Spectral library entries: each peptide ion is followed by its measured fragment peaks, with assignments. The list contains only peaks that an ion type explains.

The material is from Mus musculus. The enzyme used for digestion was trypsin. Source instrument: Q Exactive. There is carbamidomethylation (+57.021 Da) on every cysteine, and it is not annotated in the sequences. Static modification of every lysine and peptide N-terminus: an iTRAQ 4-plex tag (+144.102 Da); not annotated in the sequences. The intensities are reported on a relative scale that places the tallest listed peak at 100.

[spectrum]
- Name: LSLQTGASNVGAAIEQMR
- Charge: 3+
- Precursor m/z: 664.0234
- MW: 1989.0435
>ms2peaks
145.108 : 73 tag ion
158.092 : 19 y1-NH3+
175.119 : 100 y1+
230.197 : 32 a1+
258.193 : 80 b1+
345.224 : 15 b2+
458.309 : 20 b3+
563.260 : 17 y4+
586.369 : 29 b4+
676.343 : 17 y5+
744.442 : 16 b6+
747.381 : 21 y6+
818.419 : 16 y7+
875.441 : 71 y8+
Confidence: near certain

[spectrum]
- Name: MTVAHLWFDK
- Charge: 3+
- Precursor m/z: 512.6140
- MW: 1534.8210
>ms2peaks
110.071 : 64 imm H
120.081 : 6 imm F
145.108 : 20 tag ion
159.092 : 16 imm W
251.150 : 3 HL internal
272.176 : 4 LW-CO internal
276.150 : 6 b1+
291.215 : 68 y1+
300.171 : 4 LW internal
342.685 : 38 b5++
361.686 : 3 y4-NH3++
377.198 : 12 b2+
399.227 : 3 b6++
406.242 : 25 y2+
448.271 : 8 a3+
476.266 : 34 b3+
519.309 : 5 a4+
547.304 : 100 b4+
553.311 : 47 y3+
656.369 : 10 a5+
684.363 : 13 b5+
739.391 : 34 y4+
852.475 : 8 y5+
Confidence: near certain

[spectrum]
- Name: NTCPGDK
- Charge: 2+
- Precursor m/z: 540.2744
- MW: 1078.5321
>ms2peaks
133.043 : 2 imm C(cam)
145.109 : 19 tag ion
231.157 : 6 a1+
259.152 : 20 b1+
262.086 : 2 TC internal
270.108 : 2 PGD internal
291.215 : 76 y1+
332.205 : 3 a2+
342.189 : 2 b2-H2O+
360.200 : 10 b2+
406.241 : 8 y2+
430.139 : 2 CPGD internal
463.263 : 10 y3+
492.235 : 14 a3+
502.220 : 2 b3-H2O+
520.231 : 14 b3+
531.267 : 7 p-H2O++
531.762 : 8 p-NH3++
542.307 : 3 y4-H2O+
560.316 : 100 y4+
702.336 : 2 y5-H2O+
703.319 : 4 y5-NH3+
720.347 : 17 y5+
789.330 : 12 b6+
821.395 : 16 y6+
Confidence: near certain